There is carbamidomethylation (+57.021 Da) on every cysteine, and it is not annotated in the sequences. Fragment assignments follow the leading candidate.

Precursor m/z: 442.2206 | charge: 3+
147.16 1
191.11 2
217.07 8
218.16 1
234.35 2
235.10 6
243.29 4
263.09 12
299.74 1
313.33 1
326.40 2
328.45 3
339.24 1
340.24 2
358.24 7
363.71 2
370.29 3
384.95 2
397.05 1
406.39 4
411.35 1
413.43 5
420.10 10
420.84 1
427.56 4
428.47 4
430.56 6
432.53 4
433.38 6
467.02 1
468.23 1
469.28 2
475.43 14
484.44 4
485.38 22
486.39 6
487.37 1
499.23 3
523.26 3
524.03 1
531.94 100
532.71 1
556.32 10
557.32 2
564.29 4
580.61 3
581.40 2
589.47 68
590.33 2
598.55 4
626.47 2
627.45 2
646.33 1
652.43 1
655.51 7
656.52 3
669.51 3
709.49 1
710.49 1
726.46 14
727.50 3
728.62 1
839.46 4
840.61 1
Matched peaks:
531.94 y8 2+
589.47 y9 2+ +D
263.09 b2 +FD
839.46 b6
420.10 b6 2+
484.44 b7 2+ +Q
235.10 a2
475.43 y7 2+ or b7-H2O 2+
840.61 b6 isotope
Peptide: FDIRFCQPNK
Confidence in the match: 99%
Mods: only the fixed ones
Chemical formula: C59H89N17O16S
Explained intensity: 54%
Backbone bonds with an ion: 4 of 9
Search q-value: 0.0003
Species: Bacillus subtilis
Observed mass: 1323.640 Da

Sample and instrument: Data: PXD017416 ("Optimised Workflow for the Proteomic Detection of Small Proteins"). The sample is from Bacillus subtilis subsp. subtilis str. 168. Recorded for this sample: strain: 168 trp+; material: cells; extract: Lys-C digest; method: LTQ Orbitrap Elite, CID. Fragmentation by CID. Fragments were measured at unit resolution, so match them within 0.5 m/z.